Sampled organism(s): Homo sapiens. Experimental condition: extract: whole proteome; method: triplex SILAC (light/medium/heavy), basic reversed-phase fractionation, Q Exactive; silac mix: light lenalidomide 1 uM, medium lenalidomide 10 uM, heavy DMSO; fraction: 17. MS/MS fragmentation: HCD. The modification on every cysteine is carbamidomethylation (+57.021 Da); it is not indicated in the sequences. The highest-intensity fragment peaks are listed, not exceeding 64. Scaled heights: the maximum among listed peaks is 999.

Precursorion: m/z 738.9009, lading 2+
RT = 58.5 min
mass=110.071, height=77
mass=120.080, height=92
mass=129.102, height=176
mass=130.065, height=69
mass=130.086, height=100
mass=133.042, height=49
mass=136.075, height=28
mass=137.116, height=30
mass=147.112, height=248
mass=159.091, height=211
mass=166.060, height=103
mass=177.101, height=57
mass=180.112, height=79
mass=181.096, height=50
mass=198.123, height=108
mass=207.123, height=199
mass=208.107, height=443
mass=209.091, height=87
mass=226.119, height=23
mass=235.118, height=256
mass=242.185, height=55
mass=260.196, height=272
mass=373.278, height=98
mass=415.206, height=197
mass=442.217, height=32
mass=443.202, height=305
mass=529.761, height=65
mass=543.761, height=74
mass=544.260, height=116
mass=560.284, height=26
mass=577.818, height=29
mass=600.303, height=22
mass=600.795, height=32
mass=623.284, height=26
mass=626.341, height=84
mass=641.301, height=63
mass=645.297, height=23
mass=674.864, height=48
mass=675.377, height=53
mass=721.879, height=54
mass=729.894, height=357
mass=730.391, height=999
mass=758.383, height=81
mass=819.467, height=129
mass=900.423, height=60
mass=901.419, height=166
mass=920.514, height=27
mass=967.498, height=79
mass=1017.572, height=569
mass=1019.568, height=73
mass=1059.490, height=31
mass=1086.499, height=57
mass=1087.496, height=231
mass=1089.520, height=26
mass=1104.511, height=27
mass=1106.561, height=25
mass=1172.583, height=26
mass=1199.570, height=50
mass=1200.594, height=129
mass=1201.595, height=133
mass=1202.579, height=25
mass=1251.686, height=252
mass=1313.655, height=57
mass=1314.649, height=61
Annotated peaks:
m/z 147.112: y1 +K
m/z 260.196: y2 +L
m/z 373.278: y3 +I
m/z 819.467: y6 +PYW
m/z 920.514: y7 +T
m/z 1017.572: y8 +P
m/z 577.818: y9(2+) +H
m/z 1251.686: y10 +P
m/z 626.341: y10(2+)
m/z 674.864: y11(2+) +P
m/z 226.119: b2 +QP
m/z 1104.511: b9
m/z 129.102: y1-H2O
m/z 130.086: y1-NH3
m/z 242.185: y2-H2O
m/z 208.107: b2-H2O
m/z 209.091: b2-NH3
m/z 442.217: b4-H2O
m/z 443.202: b4-NH3
m/z 641.301: b6-NH3
m/z 900.423: b8-H2O
m/z 901.419: b8-NH3
m/z 1086.499: b9-H2O
m/z 1087.496: b9-NH3
m/z 543.761: b9-H2O(2+)
m/z 544.260: b9-NH3(2+)
m/z 1199.570: b10-H2O
m/z 1200.594: b10-NH3
m/z 600.303: b10-H2O(2+)
m/z 600.795: b10-NH3(2+)
m/z 1313.655: b11-NH3
m/z 198.123: a2
m/z 729.894: parent-H2O(2+)
m/z 730.391: parent-NH3(2+)
m/z 207.123: int. PH-CO
m/z 235.118: int. PH
m/z 560.284: int. PYWI
m/z 645.297: int. PTPYW
m/z 758.383: int. PTPYWI
m/z 110.071: immonium H
m/z 136.075: immonium Y
m/z 159.091: immonium W
m/z 1201.595: b10-NH3 isotope
m/z 1314.649: b11-NH3 isotope
Candidate: QPPHPTPYWILK (99%)
Mods: none
Molecular formula: C73H105N17O16
Monoisotopic mass: 1475.7925 Da
Error: -3.6 ppm
Intensity explained: 85%
Bonds covered: 9 of 11
Protein: Cathepsin W (CTSW, P56202)
Measured neutral mass: 1475.787 Da
Order not fixed by the main ion series: P7-W9